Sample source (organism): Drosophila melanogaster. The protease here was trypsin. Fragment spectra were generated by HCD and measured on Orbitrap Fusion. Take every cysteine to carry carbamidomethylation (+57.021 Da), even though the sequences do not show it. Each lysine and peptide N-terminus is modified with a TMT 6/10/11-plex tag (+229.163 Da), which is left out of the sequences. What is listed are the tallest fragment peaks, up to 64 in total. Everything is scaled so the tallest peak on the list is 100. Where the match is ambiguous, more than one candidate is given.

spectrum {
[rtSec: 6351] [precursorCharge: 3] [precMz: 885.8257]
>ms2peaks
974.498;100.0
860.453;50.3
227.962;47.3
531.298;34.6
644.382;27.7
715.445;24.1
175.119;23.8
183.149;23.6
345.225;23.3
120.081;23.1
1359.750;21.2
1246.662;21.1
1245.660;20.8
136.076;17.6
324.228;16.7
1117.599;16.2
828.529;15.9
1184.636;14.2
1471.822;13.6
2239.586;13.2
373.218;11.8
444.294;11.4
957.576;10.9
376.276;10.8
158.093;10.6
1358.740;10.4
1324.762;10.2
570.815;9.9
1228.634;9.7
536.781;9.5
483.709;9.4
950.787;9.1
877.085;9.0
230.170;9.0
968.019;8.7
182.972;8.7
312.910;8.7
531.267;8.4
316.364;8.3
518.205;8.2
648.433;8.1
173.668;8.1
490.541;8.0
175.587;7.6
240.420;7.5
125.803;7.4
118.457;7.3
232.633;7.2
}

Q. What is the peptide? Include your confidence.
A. SVDITDNPILLQCELGTLVGLR
Confidence: very high, 99%

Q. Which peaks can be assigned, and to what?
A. 158.093 = y1-NH3 | 175.119 = y1 | 230.170 = cleaved tag | 324.228 = internal PIL | 345.225 = y3 | 444.294 = y4 | 531.298 = b3 | 644.382 = b4 | 715.445 = y7 | 828.529 = y8 | 860.453 = b6 | 957.576 = y9 | 974.498 = b7 | 1117.599 = y10 | 1184.636 = b9 | 1228.634 = y11-NH3 | 1245.660 = y11 | 1246.662 = y11 iso1 | 1358.740 = y12 | 1471.822 = y13

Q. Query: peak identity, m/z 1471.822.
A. It is y13 at m/z 1471.822: the last 13 residues (LLQCELGTLVGLR), charge 1+.

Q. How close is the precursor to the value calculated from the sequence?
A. The calculated m/z equals 885.8245; accordingly, the error equals +1.4 ppm.

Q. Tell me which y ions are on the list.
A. y1, y3, y4, y7, y8, y9, y10, y11, y12 and y13.

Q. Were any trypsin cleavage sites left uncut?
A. No, none.